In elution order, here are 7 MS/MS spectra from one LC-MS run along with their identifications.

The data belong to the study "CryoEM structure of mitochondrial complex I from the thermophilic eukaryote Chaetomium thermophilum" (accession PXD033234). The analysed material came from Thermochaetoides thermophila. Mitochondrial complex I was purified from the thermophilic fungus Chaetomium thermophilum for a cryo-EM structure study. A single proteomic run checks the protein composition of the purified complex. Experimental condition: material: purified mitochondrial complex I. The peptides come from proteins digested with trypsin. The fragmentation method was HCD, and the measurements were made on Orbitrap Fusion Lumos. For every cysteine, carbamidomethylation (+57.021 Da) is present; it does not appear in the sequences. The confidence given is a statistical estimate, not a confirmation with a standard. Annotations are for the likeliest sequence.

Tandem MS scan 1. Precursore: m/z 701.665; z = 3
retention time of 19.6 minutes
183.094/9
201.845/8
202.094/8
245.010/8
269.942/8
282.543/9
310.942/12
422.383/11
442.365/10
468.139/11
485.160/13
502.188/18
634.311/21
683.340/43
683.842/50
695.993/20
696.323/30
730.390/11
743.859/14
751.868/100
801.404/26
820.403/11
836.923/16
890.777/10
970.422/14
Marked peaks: 730.390 = y7+, 683.340 = y13++, 751.868 = y14++ +H, 801.404 = y15++ +V, 836.923 = y16++ +A, 634.311 = y18+++ +NN, 502.188 = b5+, 485.160 = b5-NH3+, 695.993 = precursor-NH3+++, 683.842 = y13++ 13C, 696.323 = precursor-NH3+++ 13C
Sequence: SDNNAVHGGHNNRPSVSGQR, strong, 90%
Molecular formula: C82H131N35O31; Bond coverage: 6 of 19

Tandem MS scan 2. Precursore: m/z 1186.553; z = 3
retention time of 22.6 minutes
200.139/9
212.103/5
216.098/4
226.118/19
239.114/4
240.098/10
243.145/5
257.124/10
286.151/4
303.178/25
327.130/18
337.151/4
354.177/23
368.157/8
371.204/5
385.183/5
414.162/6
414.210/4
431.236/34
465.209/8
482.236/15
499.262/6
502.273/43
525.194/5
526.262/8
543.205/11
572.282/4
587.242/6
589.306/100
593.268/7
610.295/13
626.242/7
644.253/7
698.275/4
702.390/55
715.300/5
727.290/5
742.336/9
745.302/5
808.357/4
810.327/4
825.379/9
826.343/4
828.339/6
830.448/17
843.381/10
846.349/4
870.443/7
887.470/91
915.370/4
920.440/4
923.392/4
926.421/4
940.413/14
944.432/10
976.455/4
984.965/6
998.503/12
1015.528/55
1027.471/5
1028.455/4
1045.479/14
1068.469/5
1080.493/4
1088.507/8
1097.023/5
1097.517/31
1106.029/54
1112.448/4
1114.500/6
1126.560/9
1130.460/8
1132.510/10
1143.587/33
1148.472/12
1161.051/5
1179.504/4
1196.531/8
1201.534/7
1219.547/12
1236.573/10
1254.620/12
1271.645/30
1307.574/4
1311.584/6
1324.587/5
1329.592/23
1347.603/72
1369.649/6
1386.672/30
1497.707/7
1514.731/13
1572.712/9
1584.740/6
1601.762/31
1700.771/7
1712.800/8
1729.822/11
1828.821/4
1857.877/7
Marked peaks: 303.178 = y2+ +QR, 431.236 = y3+ +Q, 502.273 = y4+ +A, 589.306 = y5+ +S, 702.390 = y6+ +L, 830.448 = y7+ +Q, 887.470 = y8+ +G, 1015.528 = y9+ +Q, 1143.587 = y10+ +Q, 1271.645 = y11+ +Q, 1386.672 = y12+ +D, 1514.731 = y13+ +Q, 1601.762 = y14+ +S, 1729.822 = y15+ +Q, 1857.877 = y16+ +Q, 1106.029 = y19++ +PQQ, 200.139 = b2+ +AK, 526.262 = b5+ +PND, 742.336 = b7+ +SE, 843.381 = b8+ +T, 944.432 = b9+ +T, 1045.479 = b10+ +T, 1132.510 = b11+ +S, 1219.547 = b12+ +S, 1347.603 = b13+ +Q, 1572.712 = b15+ +PQ, 1700.771 = b16+ +Q, 1828.821 = b17+ +Q, 286.151 = y2-NH3+, 414.210 = y3-NH3+, 572.282 = y5-NH3+, 870.443 = y8-NH3+, 998.503 = y9-NH3+, 499.262 = y9-H2O++, 1126.560 = y10-NH3+, 1254.620 = y11-NH3+, 1369.649 = y12-NH3+, 1497.707 = y13-NH3+, 1584.740 = y14-NH3+, 1712.800 = y15-NH3+, 920.440 = y16-H2O++, 984.965 = y17-NH3++, 1097.023 = y19-H2O++, 1097.517 = y19-NH3++, 1161.051 = y20-H2O++, 825.379 = b8-H2O+, 926.421 = b9-H2O+, 1027.471 = b10-H2O+, 1028.455 = b10-NH3+, 1114.500 = b11-H2O+, 1201.534 = b12-H2O+, 1329.592 = b13-H2O+, 212.103 = int PN, 216.098 = int SQ, 226.118 = int QP, 257.124 = int QQ, 327.130 = int PND, 354.177 = int QPQ, 385.183 = int QQQ, 414.162 = int PNDS, 482.236 = int QPQQ, 543.205 = int PNDSE, 610.295 = int PQQQQ, 644.253 = int PNDSET
Sequence: AKPNDSETTTSSQPQQQQSQDQQQGQLSAQQR, very strong, 99%
Molecular formula: C140H229N49O60; Bond coverage: 25 of 31

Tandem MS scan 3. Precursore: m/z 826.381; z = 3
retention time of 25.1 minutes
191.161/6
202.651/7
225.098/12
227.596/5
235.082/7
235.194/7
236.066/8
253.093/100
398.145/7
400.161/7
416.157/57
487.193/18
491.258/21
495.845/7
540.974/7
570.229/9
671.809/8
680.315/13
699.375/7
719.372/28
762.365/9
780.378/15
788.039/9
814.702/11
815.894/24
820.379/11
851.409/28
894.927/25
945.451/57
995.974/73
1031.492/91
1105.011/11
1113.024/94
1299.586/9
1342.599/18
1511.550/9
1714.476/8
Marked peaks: 491.258 = y5+, 680.315 = y13++, 780.378 = y15++ +TV, 815.894 = y16++ +A, 851.409 = y17++ +A, 894.927 = y18++ +S, 945.451 = y19++ +T, 995.974 = y20++ +T, 1031.492 = y21++ +A, 1113.024 = y22++ +Y, 788.039 = y23+++ +H, 253.093 = b2+ +DH, 416.157 = b3+ +Y, 487.193 = b4+ +A, 1342.599 = y13-NH3+, 235.082 = b2-H2O+, 398.145 = b3-H2O+, 570.229 = b5-H2O+, 225.098 = a2+, 820.379 = precursor-H2O+++
Sequence: DHYATTSAATVPGAEENRDSSAAR, strong, 90%
Molecular formula: C100H157N33O41; Bond coverage: 11 of 23

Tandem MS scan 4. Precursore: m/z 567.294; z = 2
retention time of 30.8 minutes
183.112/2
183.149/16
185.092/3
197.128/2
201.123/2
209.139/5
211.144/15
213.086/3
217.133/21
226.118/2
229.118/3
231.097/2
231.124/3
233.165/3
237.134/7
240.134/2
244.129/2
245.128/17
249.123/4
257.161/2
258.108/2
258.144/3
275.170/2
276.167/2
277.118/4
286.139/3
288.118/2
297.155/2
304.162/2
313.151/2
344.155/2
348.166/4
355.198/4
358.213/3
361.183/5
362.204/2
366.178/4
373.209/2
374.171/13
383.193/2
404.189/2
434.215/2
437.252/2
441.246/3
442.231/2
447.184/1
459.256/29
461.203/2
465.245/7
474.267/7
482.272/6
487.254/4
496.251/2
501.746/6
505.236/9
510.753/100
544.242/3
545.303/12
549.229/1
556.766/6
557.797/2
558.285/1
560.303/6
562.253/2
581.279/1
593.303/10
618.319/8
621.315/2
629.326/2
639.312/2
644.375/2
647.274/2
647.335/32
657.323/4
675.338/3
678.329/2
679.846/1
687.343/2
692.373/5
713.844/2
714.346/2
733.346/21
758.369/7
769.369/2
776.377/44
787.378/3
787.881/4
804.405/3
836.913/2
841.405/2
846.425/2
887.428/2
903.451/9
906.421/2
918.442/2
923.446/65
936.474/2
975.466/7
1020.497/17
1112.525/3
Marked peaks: 275.170 = y2+ +QK, 362.204 = y3+ +S, 459.256 = y4+ +P, 560.303 = y5+ +T, 647.335 = y6+ +S, 776.377 = y7+ +E, 923.446 = y8+ +F, 1020.497 = y9+ +P, 510.753 = y9++, 211.144 = b2+ +LP, 358.213 = b3+ +F, 487.254 = b4+ +E, 675.338 = b6+ +ST, 257.161 = y2-H2O+, 258.144 = y2-NH3+, 441.246 = y4-H2O+, 442.231 = y4-NH3+, 629.326 = y6-H2O+, 758.369 = y7-H2O+, 906.421 = y8-NH3+, 501.746 = y9-H2O++, 657.323 = b6-H2O+, 841.405 = b8-H2O+, 183.149 = a2+, 558.285 = precursor-H2O++, 185.092 = int PS, 217.133 = int PF-CO, 245.128 = int PF, 249.123 = int FE-CO, 277.118 = int FE, 286.139 = int STP, 313.151 = int PSQ, 374.171 = int PFE, 461.203 = int PFES, 562.253 = int PFEST
Sequence: LPFESTPSQK, very strong, 99%
Molecular formula: C51H80N12O17; Bond coverage: 8 of 9
Apparently also in the isolation window: HVEVQVFADKHGNCVALGER [z=4] - 237.134 = b2+, 304.162 = y2+, 361.183 = y3+, 366.178 = b3+, 465.245 = b4+, 474.267 = y4+, 545.303 = y5+, 593.303 = b5+, 644.375 = y6+, 692.373 = b6+, 804.405 = y7+, 918.442 = y8+, 975.466 = y9+, 1112.525 = y10+

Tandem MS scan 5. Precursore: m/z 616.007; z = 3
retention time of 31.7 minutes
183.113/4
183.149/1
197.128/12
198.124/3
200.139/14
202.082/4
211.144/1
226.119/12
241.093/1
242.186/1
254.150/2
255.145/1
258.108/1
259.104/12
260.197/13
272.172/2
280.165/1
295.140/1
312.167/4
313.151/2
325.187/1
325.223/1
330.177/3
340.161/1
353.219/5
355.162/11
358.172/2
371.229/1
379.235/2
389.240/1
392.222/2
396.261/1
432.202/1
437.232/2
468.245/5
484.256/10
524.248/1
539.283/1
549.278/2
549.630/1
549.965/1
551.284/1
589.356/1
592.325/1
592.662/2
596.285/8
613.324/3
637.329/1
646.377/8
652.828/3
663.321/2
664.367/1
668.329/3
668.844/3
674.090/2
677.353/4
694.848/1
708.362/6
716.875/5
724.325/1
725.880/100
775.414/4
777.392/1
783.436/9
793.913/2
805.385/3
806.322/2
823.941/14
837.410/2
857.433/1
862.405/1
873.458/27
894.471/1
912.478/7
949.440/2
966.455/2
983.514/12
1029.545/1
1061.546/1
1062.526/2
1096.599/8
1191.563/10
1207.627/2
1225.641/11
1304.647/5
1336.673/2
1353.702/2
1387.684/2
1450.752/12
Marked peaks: 260.197 = y2+ +LK, 389.240 = y3+ +E, 589.356 = y5+ +SL, 646.377 = y6+ +G, 783.436 = y7+ +H, 392.222 = y7++, 912.478 = y8+ +E, 983.514 = y9+ +A, 1096.599 = y10+ +L, 1225.641 = y11+ +E, 613.324 = y11++, 1353.702 = y12+ +Q, 677.353 = y12++, 1450.752 = y13+ +P, 725.880 = y13++, 775.414 = y14++ +V, 823.941 = y15++ +P, 549.630 = y15+++, 592.325 = y16+++ +K, 200.139 = b2+ +AK, 396.261 = b4+ +PV, 793.913 = b15++, 242.186 = y2-H2O+, 371.229 = y3-H2O+, 894.471 = y8-H2O+, 1207.627 = y11-H2O+, 1336.673 = y12-NH3+, 668.844 = y12-NH3++, 716.875 = y13-H2O++, 183.113 = b2-NH3+, 280.165 = b3-NH3+, 379.235 = b4-NH3+, 197.128 = int PV, 198.124 = int PQ-CO, 226.119 = int PQ, 258.108 = int QE, 325.187 = int VPQ, 325.223 = int KPV, 355.162 = int PQE, 468.245 = int PQEL, 539.283 = int PQELA, 551.284 = int PVPQE, 664.367 = int PVPQEL, 668.329 = int PQELAE, 549.965 = y15+++ 13C, 592.662 = y16+++ 13C
Sequence: AKPVPQELAEHGSLELK, very strong, 99%
Molecular formula: C82H136N22O26; Bond coverage: 14 of 16
Apparently also in the isolation window: SNGVPLNPYNR [z=2] - 202.082 = b2+, 259.104 = b3+, 358.172 = b4+, 549.278 = y4+, 663.321 = y5+, 873.458 = y7+, 1029.545 = y9+

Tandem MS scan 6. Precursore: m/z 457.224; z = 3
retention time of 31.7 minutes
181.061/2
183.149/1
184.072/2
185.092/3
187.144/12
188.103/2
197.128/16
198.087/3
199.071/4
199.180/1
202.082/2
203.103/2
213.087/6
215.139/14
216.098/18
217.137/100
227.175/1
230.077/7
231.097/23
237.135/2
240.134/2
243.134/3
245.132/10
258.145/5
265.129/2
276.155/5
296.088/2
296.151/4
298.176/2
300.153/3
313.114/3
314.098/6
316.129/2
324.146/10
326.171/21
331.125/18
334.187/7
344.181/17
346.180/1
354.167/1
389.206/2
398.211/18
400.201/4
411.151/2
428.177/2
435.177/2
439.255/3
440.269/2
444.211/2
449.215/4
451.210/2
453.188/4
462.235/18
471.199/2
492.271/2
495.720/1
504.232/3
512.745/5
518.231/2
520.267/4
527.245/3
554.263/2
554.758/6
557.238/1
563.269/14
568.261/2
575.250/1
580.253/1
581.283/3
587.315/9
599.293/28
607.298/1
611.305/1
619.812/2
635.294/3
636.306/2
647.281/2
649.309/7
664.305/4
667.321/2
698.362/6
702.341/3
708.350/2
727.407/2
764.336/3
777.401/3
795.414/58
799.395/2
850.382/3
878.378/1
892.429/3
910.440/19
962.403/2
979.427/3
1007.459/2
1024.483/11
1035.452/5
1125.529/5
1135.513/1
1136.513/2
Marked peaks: 276.155 = y2+ +EK, 462.235 = y3+ +W, 599.293 = y4+ +H, 300.153 = y4++, 698.362 = y5+ +V, 795.414 = y6+ +P, 398.211 = y6++, 910.440 = y7+ +D, 1024.483 = y8+ +N, 512.745 = y8++, 1125.529 = y9+ +T, 563.269 = y9++, 619.812 = y10++ +I, 245.132 = b2+ +MI, 346.180 = b3+ +T, 575.250 = b5+ +ND, 258.145 = y2-H2O+, 581.283 = y4-H2O+, 777.401 = y6-H2O+, 389.206 = y6-H2O++, 892.429 = y7-H2O+, 1007.459 = y8-NH3+, 504.232 = y8-NH3++, 554.263 = y9-H2O++, 554.758 = y9-NH3++, 557.238 = b5-H2O+, 217.137 = a2+, 185.092 = int DP-CO, 187.144 = int IT-CO, 188.103 = int TN-CO, 197.128 = int PV, 198.087 = int TN-H2O, 202.082 = int ND-CO, 213.087 = int DP, 215.139 = int IT, 216.098 = int TN, 230.077 = int ND, 237.135 = int VH, 296.151 = int HW-CO, 313.114 = int TND-H2O, 316.129 = int WE, 324.146 = int HW, 331.125 = int TND, 334.187 = int PVH, 428.177 = int TNDP, 435.177 = int HWE-H2O, 444.211 = int ITND, 449.215 = int DPVH, 453.188 = int HWE, 520.267 = int PVHW, 649.309 = int PVHWE
Sequence: MITNDPVHWEK, very strong, 99%
Molecular formula: C61H92N16O18S; Bond coverage: 9 of 10
Apparently also in the isolation window: LPDPDSLR [z=2] - 326.171 = b3+, 587.315 = y5+, 702.341 = y6+, 799.395 = y7+

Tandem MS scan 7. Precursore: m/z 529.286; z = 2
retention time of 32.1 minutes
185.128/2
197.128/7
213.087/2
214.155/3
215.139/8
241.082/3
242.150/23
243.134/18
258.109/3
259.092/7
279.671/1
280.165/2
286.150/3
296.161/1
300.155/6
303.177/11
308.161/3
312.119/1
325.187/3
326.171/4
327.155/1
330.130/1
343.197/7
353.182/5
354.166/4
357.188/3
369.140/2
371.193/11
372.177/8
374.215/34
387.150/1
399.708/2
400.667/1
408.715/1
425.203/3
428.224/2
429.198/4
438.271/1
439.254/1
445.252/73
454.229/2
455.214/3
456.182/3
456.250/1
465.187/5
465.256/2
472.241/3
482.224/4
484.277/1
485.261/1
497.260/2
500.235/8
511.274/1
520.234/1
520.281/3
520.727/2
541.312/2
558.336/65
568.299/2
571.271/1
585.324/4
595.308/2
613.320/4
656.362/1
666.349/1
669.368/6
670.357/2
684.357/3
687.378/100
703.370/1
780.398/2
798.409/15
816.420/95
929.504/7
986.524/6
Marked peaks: 303.177 = y2+ +QR, 374.215 = y3+ +A, 445.252 = y4+ +A, 558.336 = y5+ +L, 279.671 = y5++, 687.378 = y6+ +E, 816.420 = y7+ +E, 408.715 = y7++, 929.504 = y8+ +L, 465.256 = y8++, 986.524 = y9+ +G, 242.150 = b3+ +AGL, 371.193 = b4+ +E, 500.235 = b5+ +E, 613.320 = b6+ +L, 684.357 = b7+ +A, 286.150 = y2-NH3+, 357.188 = y3-NH3+, 428.224 = y4-NH3+, 541.312 = y5-NH3+, 669.368 = y6-H2O+, 670.357 = y6-NH3+, 798.409 = y7-H2O+, 399.708 = y7-H2O++, 456.250 = y8-H2O++, 353.182 = b4-H2O+, 482.224 = b5-H2O+, 595.308 = b6-H2O+, 666.349 = b7-H2O+, 214.155 = a3+, 343.197 = a4+, 472.241 = a5+, 585.324 = a6+, 656.362 = a7+, 520.281 = precursor-H2O++, 185.128 = int LA, 215.139 = int LE-CO, 241.082 = int EE-H2O, 243.134 = int LE, 259.092 = int EE, 300.155 = int GLE, 354.166 = int LEE-H2O, 372.177 = int LEE, 429.198 = int GLEE, 485.261 = int LEEL
Sequence: AGLEELAAQR, very strong, 99%
Molecular formula: C44H76N14O16; Bond coverage: 8 of 9